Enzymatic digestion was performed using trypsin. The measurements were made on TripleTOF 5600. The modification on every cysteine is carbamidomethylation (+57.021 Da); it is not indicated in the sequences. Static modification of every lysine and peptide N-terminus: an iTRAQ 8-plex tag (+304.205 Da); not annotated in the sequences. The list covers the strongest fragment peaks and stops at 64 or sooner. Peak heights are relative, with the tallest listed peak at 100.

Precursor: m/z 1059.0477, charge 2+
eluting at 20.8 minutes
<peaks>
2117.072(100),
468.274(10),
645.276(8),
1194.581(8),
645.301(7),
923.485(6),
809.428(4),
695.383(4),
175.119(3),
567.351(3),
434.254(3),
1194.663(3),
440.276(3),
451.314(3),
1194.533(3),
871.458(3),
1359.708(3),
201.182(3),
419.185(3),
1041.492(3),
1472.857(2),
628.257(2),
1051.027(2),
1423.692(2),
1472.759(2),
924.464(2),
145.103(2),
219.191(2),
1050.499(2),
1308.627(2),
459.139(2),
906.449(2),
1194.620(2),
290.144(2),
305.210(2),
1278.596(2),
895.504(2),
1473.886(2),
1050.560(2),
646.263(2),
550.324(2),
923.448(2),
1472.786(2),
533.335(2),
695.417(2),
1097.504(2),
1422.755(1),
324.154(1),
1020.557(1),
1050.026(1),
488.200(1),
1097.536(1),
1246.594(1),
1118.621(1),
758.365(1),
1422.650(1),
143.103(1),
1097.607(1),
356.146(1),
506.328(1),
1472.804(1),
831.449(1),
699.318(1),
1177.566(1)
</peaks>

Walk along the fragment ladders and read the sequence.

The precursor at m/z 1059.0477, charge 2+, has a neutral mass of 2116.081 Da.

The y-ion series, read from the C-terminus, with a start of 19.018 (water plus a proton):
y1 175.119: +156.101 = R
y2 290.144: +115.025 = D
y3 419.185: +129.041 = E
y5 645.276: +226.091 = a gap (could be E + P, in either order)
y6 758.365: +113.089 = L/I
y7 871.458: +113.093 = L/I
y9 1097.536: +226.078 = a gap (could be E + P, in either order)
y10 1194.581: +97.045 = P
y11 1308.627: +114.046 = N
Spacing between the final y ion and MH+: 808.46 = residues left unassigned

The b series is read from the N-terminus and starts from a proton (1.007):
b1 468.274: +467.267 = Y with the terminal +304.21
b2 567.351: +99.077 = V
b ion 923.485: +356.134 = residues left unassigned
b ion 1020.557: +97.072 = P
b ion 1472.804: +452.247 = residues left unassigned

Between the cleavages of b 567.351 and y 1308.627, by the precursor mass: 242.12 = a gap (could be E + L/I, or N + Q, in either order)

Together the steps give YV(242.12 Da)NP(226.078 Da)LL(226.091 Da)EDR, with each open stretch written as its mass. L = Leu or Ile.

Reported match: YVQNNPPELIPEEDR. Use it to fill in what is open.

242.12 = QN (calculated 242.102)
226.078 = PE (calculated 226.095)
226.091 = PE (calculated 226.095)
Peptide mass: 2116.074 Da (calculated).

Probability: 0.99
Peak assignments: 175.119 y1+, 290.144 y2+, 305.210 cleaved tag, 324.154 PPE internal, 356.146 PEE internal, 419.185 y3+, 440.276 a1+, 468.274 b1+, 550.324 PPELI internal, 567.351 b2+, 628.257 y5-NH3+, 645.276 y5+, 758.365 y6+, 871.458 y7+, 906.449 b5-NH3+, 923.485 b5+, 1020.557 b6+, 1050.026 parent-H2O++, 1097.536 y9+, 1177.566 y10-NH3+, 1194.581 y10+, 1308.627 y11+, 1359.708 b9+, 1472.804 b10+, 2117.072 parent+